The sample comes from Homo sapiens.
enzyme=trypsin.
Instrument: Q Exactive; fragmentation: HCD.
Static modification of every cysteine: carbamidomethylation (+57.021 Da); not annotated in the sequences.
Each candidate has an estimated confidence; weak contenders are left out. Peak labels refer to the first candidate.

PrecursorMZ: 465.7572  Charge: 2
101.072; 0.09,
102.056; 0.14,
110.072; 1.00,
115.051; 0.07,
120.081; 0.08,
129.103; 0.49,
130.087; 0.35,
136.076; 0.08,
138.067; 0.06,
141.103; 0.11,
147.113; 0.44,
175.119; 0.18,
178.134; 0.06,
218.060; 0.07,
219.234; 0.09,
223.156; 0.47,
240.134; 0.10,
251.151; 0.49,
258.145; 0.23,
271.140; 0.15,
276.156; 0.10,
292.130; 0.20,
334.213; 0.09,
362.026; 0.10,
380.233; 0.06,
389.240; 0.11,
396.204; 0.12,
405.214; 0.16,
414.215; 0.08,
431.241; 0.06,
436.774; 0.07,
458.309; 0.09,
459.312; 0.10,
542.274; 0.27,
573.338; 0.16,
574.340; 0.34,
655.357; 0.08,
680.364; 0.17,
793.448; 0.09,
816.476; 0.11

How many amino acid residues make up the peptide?
It has 7 residues.

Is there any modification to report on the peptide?
The answer is no.

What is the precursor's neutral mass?
First m/z − 1.00728, then × 2: 929.500 Da.

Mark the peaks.
147.113  y1 +K
276.156  y2 +E
389.240  y3 +I
680.364  y5 +YQ
793.448  y6 +L
251.151  b2 +HL
414.215  b3 +Y
542.274  b4 +Q
655.357  b5 +I
129.103  y1-H2O
130.087  y1-NH3
258.145  y2-H2O
396.204  b3-H2O
223.156  a2
292.130  internal-YQ
405.214  internal-LYQ
101.072  Imm-Q
102.056  Imm-E
110.072  Imm-H
136.076  Imm-Y

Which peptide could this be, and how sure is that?
1) HLYQIEK (confident)

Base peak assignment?
The annotation at m/z 110.072 is Imm-H, which stands for the immonium ion of histidine.

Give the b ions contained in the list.
b2, b3, b4 and b5.

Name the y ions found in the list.
y1, y2, y3, y5 and y6.